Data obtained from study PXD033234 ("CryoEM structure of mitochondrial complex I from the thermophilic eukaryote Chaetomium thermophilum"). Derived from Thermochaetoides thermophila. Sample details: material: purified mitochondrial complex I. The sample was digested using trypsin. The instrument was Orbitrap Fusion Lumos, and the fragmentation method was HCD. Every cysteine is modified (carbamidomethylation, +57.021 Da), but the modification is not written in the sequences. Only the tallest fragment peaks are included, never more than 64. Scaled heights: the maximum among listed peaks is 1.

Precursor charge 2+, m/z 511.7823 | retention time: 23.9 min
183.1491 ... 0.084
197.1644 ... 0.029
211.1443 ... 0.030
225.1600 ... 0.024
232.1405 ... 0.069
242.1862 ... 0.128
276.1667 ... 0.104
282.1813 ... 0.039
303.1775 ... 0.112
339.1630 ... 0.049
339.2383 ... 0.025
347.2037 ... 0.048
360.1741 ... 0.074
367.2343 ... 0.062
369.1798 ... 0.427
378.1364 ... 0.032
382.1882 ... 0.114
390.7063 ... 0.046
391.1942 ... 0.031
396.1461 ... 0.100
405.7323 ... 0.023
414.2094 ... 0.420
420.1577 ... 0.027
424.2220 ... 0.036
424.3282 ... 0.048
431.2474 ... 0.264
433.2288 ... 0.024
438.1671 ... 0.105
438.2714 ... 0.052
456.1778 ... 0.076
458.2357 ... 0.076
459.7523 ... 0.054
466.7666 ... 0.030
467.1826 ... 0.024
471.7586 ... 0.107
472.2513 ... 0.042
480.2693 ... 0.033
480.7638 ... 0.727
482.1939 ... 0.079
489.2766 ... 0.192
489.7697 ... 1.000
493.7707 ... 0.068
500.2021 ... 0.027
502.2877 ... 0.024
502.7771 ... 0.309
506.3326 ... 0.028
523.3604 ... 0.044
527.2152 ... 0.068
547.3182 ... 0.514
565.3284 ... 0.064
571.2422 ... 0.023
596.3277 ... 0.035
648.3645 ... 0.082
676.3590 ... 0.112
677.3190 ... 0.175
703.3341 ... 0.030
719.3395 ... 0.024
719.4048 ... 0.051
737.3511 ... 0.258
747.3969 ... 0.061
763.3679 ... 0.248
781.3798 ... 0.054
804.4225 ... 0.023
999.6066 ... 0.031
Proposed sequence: LKPIAEATR + an aluminium ion in place of three protons (+23.958 Da) (site open) (90%)
Organism: Chaetomium thermophilum | Precursor neutral mass: 1021.550 Da
Marked peaks: y2+ (276.1667); y3+ (347.2037); y4+ (500.2021); y5+ (571.2422); y7+ (781.3798); y7++ (391.1942); b2+ (242.1862); b3+ (339.2383); b5+ (523.3604); b6+ (676.3590); b7+ (747.3969); y4-H2O+ (482.1939); y7-H2O+ (763.3679); y7-H2O++ (382.1882); b2-NH3+ (225.1600); b5-NH3+ (506.3326); a6+ (648.3645); a7+ (719.4048); prec-H2O++ (502.7771)